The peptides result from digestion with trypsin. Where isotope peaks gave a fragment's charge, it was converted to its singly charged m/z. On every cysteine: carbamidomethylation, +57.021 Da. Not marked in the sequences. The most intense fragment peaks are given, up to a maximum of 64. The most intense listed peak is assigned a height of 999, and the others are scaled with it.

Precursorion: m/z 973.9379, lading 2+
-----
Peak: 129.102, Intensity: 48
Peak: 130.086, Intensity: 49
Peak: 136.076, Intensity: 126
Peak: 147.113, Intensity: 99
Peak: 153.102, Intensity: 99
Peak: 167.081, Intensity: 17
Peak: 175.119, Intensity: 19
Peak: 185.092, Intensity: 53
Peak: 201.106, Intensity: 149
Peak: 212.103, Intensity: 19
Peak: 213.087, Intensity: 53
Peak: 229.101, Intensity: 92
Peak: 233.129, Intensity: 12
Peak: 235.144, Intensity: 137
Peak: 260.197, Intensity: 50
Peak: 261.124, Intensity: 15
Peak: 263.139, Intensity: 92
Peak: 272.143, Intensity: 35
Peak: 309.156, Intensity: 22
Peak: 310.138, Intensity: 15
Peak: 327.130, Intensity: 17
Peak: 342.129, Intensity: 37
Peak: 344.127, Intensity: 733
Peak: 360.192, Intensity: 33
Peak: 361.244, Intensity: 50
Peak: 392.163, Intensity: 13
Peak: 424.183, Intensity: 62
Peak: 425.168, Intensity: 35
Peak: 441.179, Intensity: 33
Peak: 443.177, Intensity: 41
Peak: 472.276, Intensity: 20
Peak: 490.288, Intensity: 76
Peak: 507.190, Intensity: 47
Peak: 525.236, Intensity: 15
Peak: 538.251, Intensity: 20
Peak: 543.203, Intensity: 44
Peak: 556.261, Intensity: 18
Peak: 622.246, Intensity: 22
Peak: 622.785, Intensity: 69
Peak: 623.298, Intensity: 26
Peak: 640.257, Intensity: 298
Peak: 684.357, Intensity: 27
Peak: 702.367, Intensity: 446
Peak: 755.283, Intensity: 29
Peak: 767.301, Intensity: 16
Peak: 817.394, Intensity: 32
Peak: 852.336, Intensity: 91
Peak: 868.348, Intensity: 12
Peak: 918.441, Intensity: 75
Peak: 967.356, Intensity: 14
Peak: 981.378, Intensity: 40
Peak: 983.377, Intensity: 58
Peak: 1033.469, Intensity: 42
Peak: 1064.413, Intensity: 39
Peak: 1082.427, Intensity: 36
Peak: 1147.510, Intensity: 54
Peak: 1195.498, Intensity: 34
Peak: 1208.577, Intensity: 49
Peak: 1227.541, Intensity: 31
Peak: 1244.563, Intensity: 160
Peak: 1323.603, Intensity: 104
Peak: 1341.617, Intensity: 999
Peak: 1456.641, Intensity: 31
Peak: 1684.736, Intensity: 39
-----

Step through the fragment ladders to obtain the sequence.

A neutral mass of 1945.861 Da follows from the precursor at m/z 973.9379 with charge 2+.

y ladder as read from the C-terminus, with water plus a proton (19.018) as the base:
y1 147.113: +128.095 = K
y2 260.197: +113.084 = L/I
y3 361.244: +101.047 = T
y4 490.288: +129.044 = E
y6 702.367: +212.079 = a mass that would fit D + P
y7 817.394: +115.027 = D
y8 918.441: +101.047 = T
y9 1033.469: +115.028 = D
y10 1147.510: +114.041 = N
y11 1244.563: +97.053 = P
y12 1341.617: +97.054 = P
y13 1456.641: +115.024 = D
y15 1684.736: +228.095 = a mass that would fit D + L/I, or E + V, or M + P, or N + N
Subtract the last y ion from the whole peptide (MH+): 262.13 = a mass that would fit V + Y

b ladder, read from the N-terminal end, beginning with a proton (1.007):
b2 263.139: +262.132 = a mass that would fit V + Y
b3 360.192: +97.053 = P

Joining the ladders at b 360.192 and y 1456.641: 131.04 = M

From these steps alone: (262.132 Da)PMDPPNDTD(212.079 Da)ETLK. L is written for L/I.

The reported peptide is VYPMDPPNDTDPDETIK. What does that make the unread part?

VY accounts for the 262.132 gap (calc. 262.132).
PD accounts for the 212.079 gap (calc. 212.080).
Total: 1945.862 Da calculated, 1945.861 Da from the precursor.

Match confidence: confident
Peak labels:
- 129.102: y1-H2O
- 130.086: y1-NH3
- 136.076: immonium Y
- 147.113: y1
- 185.092: int DP-CO
- 201.106: int PM-CO
- 212.103: int PN
- 213.087: int DP
- 229.101: int PM
- 233.129: int YP-CO
- 235.144: a2
- 260.197: y2
- 261.124: int YP
- 263.139: b2
- 309.156: int PPN
- 310.138: int DPP
- 327.130: int PND
- 342.129: int PDE
- 344.127: int PMD
- 360.192: b3
- 361.244: y3
- 392.163: int YPM
- 424.183: int DPPN
- 441.179: int PMDP
- 443.177: int PDET
- 472.276: y4-H2O
- 490.288: y4
- 507.190: int YPMD
- 543.203: int PNDTD
- 556.261: int PDETI
- 622.785: y11²⁺
- 640.257: int PPNDTD
- 684.357: y6-H2O
- 702.367: y6
- 817.394: y7
- 918.441: y8
- 1033.469: y9
- 1147.510: y10
- 1227.541: y11-NH3
- 1244.563: y11
- 1323.603: y12-H2O
- 1341.617: y12
- 1456.641: y13
- 1684.736: y15